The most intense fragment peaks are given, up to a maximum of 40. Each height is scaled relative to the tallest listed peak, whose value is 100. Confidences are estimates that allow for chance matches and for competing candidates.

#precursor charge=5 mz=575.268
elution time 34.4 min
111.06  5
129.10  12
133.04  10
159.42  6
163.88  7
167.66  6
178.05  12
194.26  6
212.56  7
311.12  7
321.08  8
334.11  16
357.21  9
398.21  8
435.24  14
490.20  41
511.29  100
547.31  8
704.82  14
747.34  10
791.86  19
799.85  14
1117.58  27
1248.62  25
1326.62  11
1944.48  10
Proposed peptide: IKDAM[+15.9949]IC[+57.0215]AGASGVSSC[+57.0215]MGDSGGPLVC[+57.0215]KK
How sure: tentative, 60%
Labelled peaks:
129.10 y1-H2O
133.04 imm C(cam)
334.11 internal DAM[+15.9949]
357.21 b3
435.24 y3
511.29 b5-CH4SO
704.82 y13++
791.86 y15++
1117.58 y11
1248.62 y12

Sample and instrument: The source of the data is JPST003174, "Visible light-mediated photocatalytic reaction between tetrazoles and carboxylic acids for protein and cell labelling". Protein digestion was performed with trypsin. Fragment ions were generated by HCD.